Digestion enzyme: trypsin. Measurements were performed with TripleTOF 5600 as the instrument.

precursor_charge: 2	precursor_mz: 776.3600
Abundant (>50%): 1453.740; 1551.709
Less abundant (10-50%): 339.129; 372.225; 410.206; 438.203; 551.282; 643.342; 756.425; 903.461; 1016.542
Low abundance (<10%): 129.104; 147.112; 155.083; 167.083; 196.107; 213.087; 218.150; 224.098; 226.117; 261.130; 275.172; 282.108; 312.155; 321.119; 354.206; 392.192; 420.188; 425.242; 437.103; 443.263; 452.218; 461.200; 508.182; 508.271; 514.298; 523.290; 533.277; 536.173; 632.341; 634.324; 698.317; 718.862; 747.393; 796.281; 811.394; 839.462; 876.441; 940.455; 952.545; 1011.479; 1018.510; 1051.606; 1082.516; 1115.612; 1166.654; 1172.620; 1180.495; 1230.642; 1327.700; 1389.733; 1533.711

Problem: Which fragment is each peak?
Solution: y1 +K at 147.11; y2 +A at 218.15; y3 +G at 275.17; y4 +P at 372.23; y5 +A at 443.26; y6 +A at 514.30; y7 +E at 643.34; y8 +I at 756.43; y9 +M(ox) at 903.46; y10 +L at 1016.54; y11 +V at 1115.61; y12 +D at 1230.64; y13 +P at 1327.70; b4 at 437.10; b5 +V at 536.17; b11 at 1180.50; y1-18 at 129.10; y9-64 at 839.46; y10-64 at 952.55; b4-98 at 339.13; b5-98 at 438.20; b6-98 at 551.28; b7-98 at 698.32; b8-98 at 811.39; b10-98 at 1011.48; b11-98 at 1082.52; a5 at 508.18; p at 1551.71; int PD at 213.09; int APG at 226.12; int PDV at 312.16; int PDVL at 425.24

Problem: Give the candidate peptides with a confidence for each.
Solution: GS(ph)PDVLM(ox)IEAAPGAK
Posterior probability: 99%

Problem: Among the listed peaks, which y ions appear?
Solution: y1, y2, y3, y4, y5, y6, y7, y8, y9, y10, y11, y12 and y13.

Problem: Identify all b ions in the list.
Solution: b4, b5 and b11.